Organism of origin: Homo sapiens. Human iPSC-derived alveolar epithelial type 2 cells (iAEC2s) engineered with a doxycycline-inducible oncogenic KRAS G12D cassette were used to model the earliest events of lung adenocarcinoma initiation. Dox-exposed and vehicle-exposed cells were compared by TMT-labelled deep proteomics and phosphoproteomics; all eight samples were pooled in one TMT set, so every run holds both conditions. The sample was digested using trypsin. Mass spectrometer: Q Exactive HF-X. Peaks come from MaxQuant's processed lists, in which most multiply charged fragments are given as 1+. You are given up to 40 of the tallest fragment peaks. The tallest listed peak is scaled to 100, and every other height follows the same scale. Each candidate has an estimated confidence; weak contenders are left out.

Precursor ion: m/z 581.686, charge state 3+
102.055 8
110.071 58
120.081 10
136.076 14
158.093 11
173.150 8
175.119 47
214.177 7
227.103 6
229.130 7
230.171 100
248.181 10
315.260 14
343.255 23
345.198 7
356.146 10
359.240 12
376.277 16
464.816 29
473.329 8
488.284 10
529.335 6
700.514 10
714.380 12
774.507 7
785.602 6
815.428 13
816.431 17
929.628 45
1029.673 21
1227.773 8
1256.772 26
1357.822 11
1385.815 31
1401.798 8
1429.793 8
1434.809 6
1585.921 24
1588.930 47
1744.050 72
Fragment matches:
  102.055 imm E
  158.093 y1-NH3
  175.119 y1
  229.130 y2-NH3
  230.171 cleaved tag
  315.260 a1
  343.255 b1
  356.146 int. PEE
  359.240 y3
  464.816 b4(2+)
  488.284 y4
  700.514 b2
  714.380 y6
  785.602 a3
  815.428 y7
  1029.673 b5
Candidates, best first:
  [TMT6plex]-IK[TMT6plex]LDTPEEIAR [99%]
Modifications: a TMT 6/10/11-plex tag on the N-terminus and a TMT 6/10/11-plex tag on K2; Formula: C72[13C]8H137N17[15N]2O23; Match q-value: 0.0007; Protein match: FMR1-interacting protein NUFIP1 (NUFIP1, Q9UHK0); Protein's organism: Homo sapiens